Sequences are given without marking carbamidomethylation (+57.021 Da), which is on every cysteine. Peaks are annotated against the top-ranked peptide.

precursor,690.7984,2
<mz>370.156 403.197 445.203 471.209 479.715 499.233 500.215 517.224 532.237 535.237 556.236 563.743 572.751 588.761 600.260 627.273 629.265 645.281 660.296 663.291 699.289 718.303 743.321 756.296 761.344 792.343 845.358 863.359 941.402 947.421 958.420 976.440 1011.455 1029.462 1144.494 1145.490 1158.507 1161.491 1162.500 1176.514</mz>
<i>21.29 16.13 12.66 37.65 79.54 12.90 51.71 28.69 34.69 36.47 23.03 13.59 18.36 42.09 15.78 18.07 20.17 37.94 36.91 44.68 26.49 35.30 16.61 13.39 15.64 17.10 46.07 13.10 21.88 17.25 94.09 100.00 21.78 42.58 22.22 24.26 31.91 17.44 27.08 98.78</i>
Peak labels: 1176.51 [y11-18], 500.22 [b5-18], 845.36 [y8-18], 663.29 [y6], 645.28 [y6-18], 660.30 [internal PSFAEQ], 535.24 [y5], 718.30 [b7], 532.24 [internal PSFAE], 517.22 [y5-18], 1162.50 [b11], 1145.49 [b11-17], 1144.49 [b11-18], 947.42 [b9], 792.34 [y7], 403.20 [internal APSF], 863.36 [y8], 445.20 [internal QTNT]
Possible sequences:
1. DAPSFAEQTNTAE (99%)
Mods: none
Matched intensity: 46%
Taxon: Caulobacter vibrioides
Observed mass: 1379.582 Da
Termini: one end was not made by the enzyme
Order not fixed by the main ion series: D1-F5, N10-T11, A12-E13

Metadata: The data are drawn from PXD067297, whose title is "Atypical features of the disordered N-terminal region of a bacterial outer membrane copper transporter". The sample is from Caulobacter vibrioides NA1000. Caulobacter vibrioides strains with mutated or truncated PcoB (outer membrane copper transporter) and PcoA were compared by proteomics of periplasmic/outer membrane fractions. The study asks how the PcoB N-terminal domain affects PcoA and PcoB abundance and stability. Recorded for this sample: strain: NA1000; medium: PYE. enzyme=trypsin. The instrument used was timsTOF Pro.